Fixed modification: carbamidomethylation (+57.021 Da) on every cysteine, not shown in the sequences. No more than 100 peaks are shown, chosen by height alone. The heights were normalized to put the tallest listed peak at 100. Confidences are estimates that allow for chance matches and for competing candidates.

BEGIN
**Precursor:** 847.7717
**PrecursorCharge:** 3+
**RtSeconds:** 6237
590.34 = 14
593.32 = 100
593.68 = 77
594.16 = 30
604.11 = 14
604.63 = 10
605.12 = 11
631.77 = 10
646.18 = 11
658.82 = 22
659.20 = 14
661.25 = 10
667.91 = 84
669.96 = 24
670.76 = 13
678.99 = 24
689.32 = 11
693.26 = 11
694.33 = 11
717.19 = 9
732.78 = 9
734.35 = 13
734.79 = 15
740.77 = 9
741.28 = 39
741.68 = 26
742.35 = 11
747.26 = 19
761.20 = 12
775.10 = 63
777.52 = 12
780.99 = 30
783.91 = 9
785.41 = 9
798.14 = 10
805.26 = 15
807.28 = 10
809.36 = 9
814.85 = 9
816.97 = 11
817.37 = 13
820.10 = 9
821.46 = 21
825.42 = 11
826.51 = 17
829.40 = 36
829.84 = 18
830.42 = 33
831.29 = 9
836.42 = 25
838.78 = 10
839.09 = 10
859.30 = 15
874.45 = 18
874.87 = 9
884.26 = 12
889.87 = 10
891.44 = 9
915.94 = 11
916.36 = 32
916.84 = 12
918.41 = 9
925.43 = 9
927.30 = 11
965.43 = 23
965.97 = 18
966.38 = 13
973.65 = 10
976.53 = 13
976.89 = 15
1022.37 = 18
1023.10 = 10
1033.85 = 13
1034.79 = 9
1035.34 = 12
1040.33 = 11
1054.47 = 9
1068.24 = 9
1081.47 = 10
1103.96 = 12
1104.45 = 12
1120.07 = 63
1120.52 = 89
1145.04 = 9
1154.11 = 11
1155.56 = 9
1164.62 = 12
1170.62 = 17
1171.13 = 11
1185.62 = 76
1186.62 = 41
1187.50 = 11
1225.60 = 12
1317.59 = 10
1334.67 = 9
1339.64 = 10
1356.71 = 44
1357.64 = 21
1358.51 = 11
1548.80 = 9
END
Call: SNTPVLVDGKDVMPDVNAVLAAMGK
Confidence: 0.99
Monoisotopic mass: 2540.2978 Da
Precursor error: -1.8 ppm
Share of listed intensity explained: 33%
Order taken from the database: S1-N2, P4-V5, K10-V12, P14-D15, L20-K25
Labelled peaks: y6 = 590.34, y7 = 689.32, y9 = 874.45, y10 = 973.65, y12 = 1185.62, y12^2 = 593.32, y13^2 = 658.82, y16^2 = 829.84, y18^2 = 916.36, y19^2 = 965.43, y20^2 = 1022.37, y22^2 = 1120.52, y23^2 = 1170.62, b8 = 826.51, b12 = 1225.60, b13 = 1356.71, b13^2 = 678.99, b17^2 = 891.44, b18^2 = 927.30, b19^2 = 976.53, y12 isotope = 1186.62, b13 isotope = 1357.64

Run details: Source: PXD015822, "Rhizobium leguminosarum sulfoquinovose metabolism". This one is from Rhizobium cf. leguminosarum. The sample: material: whole cell lysate; treatment: sulfoquinovose. The digesting enzyme was trypsin. Tandem mass spectra were obtained on LTQ Orbitrap Elite by means of CID fragmentation. Expect fragment mass errors of up to 0.5 m/z.